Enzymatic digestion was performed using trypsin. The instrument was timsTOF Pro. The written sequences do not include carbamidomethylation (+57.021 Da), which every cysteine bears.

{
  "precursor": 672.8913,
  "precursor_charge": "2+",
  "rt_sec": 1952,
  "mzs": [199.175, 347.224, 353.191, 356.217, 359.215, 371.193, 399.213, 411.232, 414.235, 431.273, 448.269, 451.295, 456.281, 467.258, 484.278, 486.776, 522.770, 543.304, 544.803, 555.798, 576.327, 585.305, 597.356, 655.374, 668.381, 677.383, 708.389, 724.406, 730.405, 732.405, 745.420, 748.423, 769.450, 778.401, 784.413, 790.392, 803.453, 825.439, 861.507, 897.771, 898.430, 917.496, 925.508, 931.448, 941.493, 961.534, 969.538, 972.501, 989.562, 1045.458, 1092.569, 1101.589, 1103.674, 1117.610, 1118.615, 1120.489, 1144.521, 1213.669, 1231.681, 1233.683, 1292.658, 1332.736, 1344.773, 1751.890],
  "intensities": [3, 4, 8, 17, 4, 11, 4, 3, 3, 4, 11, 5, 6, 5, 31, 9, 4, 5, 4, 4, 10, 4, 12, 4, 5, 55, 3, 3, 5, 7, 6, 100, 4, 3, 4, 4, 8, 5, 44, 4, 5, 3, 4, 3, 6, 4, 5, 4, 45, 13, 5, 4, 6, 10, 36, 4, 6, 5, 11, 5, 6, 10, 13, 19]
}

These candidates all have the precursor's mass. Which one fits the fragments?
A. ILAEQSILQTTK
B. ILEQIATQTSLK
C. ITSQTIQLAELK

Choice B (ILEQIATQTSLK). b and y ions matched in the spectrum: 2 for A, 13 for B and 1 for C.

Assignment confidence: 0.99
Annotated peaks:
| m/z | ion |
|---|---|
| 347.224 | y3 |
| 356.217 | b3 |
| 371.193 | internal-LEQ |
| 414.235 | internal-QIAT |
| 448.269 | y4 |
| 456.281 | a4 |
| 467.258 | b4-NH3 |
| 484.278 | b4 |
| 486.776 | y9-NH3²⁺ |
| 576.327 | y5 |
| 597.356 | b5 |
| 677.383 | y6 |
| 730.405 | y7-H2O |
| 748.423 | y7 |
| 769.450 | b7 |
| 861.507 | y8 |
| 989.562 | y9 |
| 1101.589 | y10-NH3 |
| 1118.615 | y10 |
| 1213.669 | y11-H2O |
| 1231.681 | y11 |
| 1344.773 | prec |